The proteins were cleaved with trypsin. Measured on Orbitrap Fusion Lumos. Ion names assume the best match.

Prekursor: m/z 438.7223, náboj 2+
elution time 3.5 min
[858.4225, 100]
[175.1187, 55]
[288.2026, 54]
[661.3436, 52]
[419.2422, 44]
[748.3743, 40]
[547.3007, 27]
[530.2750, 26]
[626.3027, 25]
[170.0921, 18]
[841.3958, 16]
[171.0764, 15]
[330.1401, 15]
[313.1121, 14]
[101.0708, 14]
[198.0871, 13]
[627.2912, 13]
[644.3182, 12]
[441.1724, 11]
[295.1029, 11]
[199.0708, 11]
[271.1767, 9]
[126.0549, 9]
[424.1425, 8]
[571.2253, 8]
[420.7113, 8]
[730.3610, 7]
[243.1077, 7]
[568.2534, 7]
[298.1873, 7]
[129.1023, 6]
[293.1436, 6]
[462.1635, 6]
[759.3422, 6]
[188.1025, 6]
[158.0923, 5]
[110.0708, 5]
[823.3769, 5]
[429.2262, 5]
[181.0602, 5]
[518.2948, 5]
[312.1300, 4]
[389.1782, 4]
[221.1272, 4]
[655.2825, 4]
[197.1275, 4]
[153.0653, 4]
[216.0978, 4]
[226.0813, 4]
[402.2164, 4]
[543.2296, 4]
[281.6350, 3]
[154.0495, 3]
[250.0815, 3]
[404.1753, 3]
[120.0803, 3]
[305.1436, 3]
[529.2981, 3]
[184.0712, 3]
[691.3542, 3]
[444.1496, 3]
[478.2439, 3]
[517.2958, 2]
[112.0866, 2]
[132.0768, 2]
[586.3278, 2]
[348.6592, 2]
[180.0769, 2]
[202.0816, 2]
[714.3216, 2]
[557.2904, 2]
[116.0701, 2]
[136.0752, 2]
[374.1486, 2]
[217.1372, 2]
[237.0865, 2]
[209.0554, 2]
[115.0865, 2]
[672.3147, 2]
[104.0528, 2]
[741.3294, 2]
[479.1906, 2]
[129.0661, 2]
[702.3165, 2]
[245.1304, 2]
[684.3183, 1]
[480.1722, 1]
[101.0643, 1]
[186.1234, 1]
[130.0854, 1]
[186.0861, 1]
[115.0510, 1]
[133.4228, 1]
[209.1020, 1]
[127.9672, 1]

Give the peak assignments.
[(101.0708, "a1"), (104.0528, "immonium M"), (112.0866, "immonium R-NH3"), (158.0923, "y1-NH3"), (175.1187, "y1"), (184.0712, "int(SN-H2O)"), (188.1025, "a2"), (198.0871, "b2-H2O"), (199.0708, "b2-NH3"), (202.0816, "int(SN)"), (216.0978, "b2"), (217.1372, "int(ML-CO)"), (243.1077, "int(NQ)"), (245.1304, "int(ML)"), (271.1767, "y2-NH3"), (288.2026, "y2"), (312.1300, "b3-H2O"), (313.1121, "b3-NH3"), (330.1401, "b3"), (374.1486, "int(NQM)"), (402.2164, "y3-NH3"), (419.2422, "y3"), (441.1724, "b4-NH3"), (530.2750, "y4-NH3"), (547.3007, "y4"), (571.2253, "b5-H2O"), (644.3182, "y5-NH3"), (661.3436, "y5"), (684.3183, "b6-H2O"), (702.3165, "b6"), (730.3610, "y6-H2O"), (748.3743, "y6")]

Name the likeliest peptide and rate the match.
QSNQMLR (near certain)